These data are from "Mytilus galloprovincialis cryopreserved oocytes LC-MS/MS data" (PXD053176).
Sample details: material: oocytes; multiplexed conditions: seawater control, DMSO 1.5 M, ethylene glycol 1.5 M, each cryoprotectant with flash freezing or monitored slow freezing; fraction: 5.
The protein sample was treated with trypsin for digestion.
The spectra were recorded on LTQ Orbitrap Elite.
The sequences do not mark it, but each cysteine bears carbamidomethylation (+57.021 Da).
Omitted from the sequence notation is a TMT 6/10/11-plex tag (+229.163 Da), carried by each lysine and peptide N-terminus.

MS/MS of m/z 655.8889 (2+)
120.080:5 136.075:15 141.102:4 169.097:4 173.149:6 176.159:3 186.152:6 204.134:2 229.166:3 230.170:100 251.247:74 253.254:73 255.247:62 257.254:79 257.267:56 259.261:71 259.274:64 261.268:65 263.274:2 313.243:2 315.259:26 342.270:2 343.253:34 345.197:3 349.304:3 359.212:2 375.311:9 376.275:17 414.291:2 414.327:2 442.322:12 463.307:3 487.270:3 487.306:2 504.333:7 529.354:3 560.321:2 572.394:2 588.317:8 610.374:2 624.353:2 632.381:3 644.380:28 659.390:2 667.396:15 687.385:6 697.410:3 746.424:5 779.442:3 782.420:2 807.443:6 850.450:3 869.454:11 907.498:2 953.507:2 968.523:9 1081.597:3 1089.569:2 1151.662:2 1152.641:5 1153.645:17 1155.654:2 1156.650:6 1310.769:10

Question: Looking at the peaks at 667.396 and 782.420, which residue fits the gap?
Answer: The gap is 115.024, which matches aspartate (D), residue mass 115.027.

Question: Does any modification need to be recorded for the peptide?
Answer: No.

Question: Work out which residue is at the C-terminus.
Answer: Lysine, K.

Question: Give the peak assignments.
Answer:
| m/z | ion |
|---|---|
| 376.275 | y1 |
| 504.333 | y2 |
| 667.396 | y3 |
| 782.420 | y4 |
| 869.454 | y5 |
| 968.523 | y6 |
| 343.253 | b1 |
| 442.322 | b2 |
| 529.354 | b3 |
| 644.380 | b4 |
| 807.443 | b5 |
| 487.306 | y2-NH3 |
| 315.259 | a1 |
| 414.327 | a2 |
| 1310.769 | precursor |
| 136.075 | imm. Y |
| 230.170 | intact tag |

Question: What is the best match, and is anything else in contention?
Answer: LVSDYQK
Assignment confidence: 0.99
Close rivals: none in contention

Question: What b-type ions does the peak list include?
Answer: b1, b2, b3, b4 and b5.

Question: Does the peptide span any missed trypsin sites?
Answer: Zero.